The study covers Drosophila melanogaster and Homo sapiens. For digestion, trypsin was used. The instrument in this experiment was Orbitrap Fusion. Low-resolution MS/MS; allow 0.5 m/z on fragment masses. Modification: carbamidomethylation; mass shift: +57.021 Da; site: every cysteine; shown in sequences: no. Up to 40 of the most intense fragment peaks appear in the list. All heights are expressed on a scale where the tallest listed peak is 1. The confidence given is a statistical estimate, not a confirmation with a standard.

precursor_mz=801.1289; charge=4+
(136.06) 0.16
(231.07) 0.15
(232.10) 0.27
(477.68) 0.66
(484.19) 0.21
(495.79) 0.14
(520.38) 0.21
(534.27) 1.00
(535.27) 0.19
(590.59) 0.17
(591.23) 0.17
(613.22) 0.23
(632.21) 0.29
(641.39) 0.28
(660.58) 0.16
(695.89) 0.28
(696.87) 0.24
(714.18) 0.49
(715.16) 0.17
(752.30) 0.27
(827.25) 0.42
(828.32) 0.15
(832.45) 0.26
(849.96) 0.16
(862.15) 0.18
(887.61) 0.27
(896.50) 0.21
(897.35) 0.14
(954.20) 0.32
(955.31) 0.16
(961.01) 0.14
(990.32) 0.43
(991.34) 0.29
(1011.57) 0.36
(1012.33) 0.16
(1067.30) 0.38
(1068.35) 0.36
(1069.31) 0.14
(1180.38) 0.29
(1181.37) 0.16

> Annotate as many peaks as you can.
232.10 y2+, 484.19 y4+, 613.22 y5+, 714.18 y6+, 827.25 y7+, 990.32 y8+, 695.89 y12++, 752.30 y13++, 832.45 y14++, 896.50 y15++, 961.01 y16++, 1011.57 y17++, 954.20 b8+, 477.68 b8++, 1067.30 b9+, 534.27 b9++, 1180.38 b10+, 590.59 b10++, 641.39 b11++, 849.96 b14++, 136.06 imm. Y, 715.16 y6+ M+1, 828.32 y7+ M+1, 955.31 b8+ M+1, 991.34 y8+ M+1, 1181.37 b10+ M+1

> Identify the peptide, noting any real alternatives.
{"GMHDRVEELITEQCLADTLYLTEHDGR": 0.99}